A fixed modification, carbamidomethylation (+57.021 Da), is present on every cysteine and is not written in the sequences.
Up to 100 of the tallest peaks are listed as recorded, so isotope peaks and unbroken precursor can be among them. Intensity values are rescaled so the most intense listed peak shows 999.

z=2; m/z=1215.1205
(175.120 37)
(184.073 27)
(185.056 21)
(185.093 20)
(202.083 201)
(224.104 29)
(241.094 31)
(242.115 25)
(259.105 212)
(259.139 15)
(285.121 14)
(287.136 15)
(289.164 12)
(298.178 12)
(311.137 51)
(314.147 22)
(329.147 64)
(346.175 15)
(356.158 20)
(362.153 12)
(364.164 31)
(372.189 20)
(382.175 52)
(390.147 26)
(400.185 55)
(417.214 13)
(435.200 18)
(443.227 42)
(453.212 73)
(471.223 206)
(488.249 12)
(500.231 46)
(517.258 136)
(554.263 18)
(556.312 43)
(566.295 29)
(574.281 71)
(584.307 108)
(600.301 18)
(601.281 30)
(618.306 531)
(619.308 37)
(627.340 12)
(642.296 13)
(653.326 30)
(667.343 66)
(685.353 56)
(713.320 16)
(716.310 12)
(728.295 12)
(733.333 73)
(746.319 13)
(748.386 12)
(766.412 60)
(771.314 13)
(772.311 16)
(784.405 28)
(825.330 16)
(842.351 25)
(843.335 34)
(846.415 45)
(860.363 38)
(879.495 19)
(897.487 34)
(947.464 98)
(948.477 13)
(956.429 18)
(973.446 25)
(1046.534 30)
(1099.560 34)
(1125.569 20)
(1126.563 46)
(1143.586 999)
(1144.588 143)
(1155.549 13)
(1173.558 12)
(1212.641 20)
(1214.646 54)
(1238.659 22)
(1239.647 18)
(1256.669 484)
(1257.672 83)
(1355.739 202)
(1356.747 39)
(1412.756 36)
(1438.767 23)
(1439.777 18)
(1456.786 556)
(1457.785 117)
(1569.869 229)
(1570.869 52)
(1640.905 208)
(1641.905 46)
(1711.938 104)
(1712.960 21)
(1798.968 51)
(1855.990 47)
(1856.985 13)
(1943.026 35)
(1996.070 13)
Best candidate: NSGMPSGSAAITVLPVTLDTPMNR - 99%
Modified residues: none
Chemical formula: C102H173N29O35S2
Calculated monoisotopic mass: 2428.2090 Da
Mass error: +7.2 ppm
Cleavages seen: 21 of 23
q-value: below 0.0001
Source protein: Dihydropteridine reductase (QDPR, A0A6J2DJW1)
Protein positions: 166-189
Taxon: Zalophus californianus
Precursor neutral mass: 2428.226 Da
Ions assigned:
mz,ion
175.12,y1
289.16,y2
517.26,y4
618.31,y5
733.33,y6
846.42,y7
947.46,y8
1046.53,y9
1143.59,y10
1256.67,y11
1355.74,y12
1456.79,y13
1569.87,y14
1640.91,y15
1711.94,y16
1798.97,y17
1855.99,y18
1943.03,y19
202.08,b2
259.11,b3
390.15,b4
860.36,b10
973.45,b11
1173.56,b13
500.23,y4-NH3
600.30,y5-H2O
601.28,y5-NH3
716.31,y6-NH3
1125.57,y10-H2O
1126.56,y10-NH3
1238.66,y11-H2O
1239.65,y11-NH3
1438.77,y13-H2O
184.07,b2-H2O
185.06,b2-NH3
241.09,b3-H2O
771.31,b9-H2O
842.35,b10-H2O
843.34,b10-NH3
956.43,b11-NH3
1155.55,b13-H2O
362.15,a4
185.09,int. PS
224.10,int. PSG-H2O
242.12,int. PSG
287.14,int. GSAA
298.18,int. PVT
329.15,int. PSGS
400.19,int. PSGSA
471.22,int. PSGSAA
627.34,int. PVTLDT
619.31,y5 M+1
1144.59,y10 M+1
1257.67,y11 M+1
1356.75,y12 M+1
1439.78,y13-H2O M+1
1457.79,y13 M+1
1570.87,y14 M+1
1641.91,y15 M+1
1856.99,y18 M+1

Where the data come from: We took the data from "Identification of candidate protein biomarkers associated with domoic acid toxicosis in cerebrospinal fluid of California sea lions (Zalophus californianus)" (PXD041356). The biological material was derived from Zalophus californianus. The sample: material: cerebrospinal fluid; setting: stranded animals in rehabilitation, collected post-mortem. enzyme=trypsin. Data acquired on Orbitrap Fusion Lumos.